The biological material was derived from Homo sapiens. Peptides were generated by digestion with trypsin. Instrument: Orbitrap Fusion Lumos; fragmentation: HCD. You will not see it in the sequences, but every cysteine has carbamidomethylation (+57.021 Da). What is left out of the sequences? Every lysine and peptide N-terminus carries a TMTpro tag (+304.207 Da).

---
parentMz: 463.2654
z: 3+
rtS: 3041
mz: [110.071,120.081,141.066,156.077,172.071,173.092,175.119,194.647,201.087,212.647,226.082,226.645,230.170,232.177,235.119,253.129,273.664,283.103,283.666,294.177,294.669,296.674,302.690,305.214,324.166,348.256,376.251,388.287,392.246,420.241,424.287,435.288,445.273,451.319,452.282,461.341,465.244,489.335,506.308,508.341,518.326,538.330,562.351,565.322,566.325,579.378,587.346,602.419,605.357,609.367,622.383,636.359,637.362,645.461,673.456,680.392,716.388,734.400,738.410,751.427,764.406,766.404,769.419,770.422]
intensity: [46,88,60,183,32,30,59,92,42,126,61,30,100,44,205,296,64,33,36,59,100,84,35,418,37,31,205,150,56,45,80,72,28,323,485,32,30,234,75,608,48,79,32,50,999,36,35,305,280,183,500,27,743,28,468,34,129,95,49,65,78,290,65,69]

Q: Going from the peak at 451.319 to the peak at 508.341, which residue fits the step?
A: A residue mass of 57.021, that of glycine (G), matches the observed gap of 57.022.

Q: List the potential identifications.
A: FNAENGK
How sure: 99%
Close rivals: none close

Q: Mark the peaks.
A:
120.081 imm F
172.071 internal NG
173.092 internal AE-28
201.087 internal AE
305.214 cleaved tag
424.287 a(1)
451.319 y(1)
452.282 b(1)
508.341 y(2)
538.330 a(2)
566.325 b(2)
605.357 y(3)-17
609.367 a(3)
622.383 y(3)
637.362 b(3)
734.400 y(4)-17
738.410 a(4)
751.427 y(4)
766.404 b(4)

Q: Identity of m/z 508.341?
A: The ion at m/z 508.341 is y(2), corresponding to the last 2 residues (GK), charge 1+.

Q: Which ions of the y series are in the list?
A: y1, y2, y3 and y4.

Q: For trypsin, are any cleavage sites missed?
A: It has none.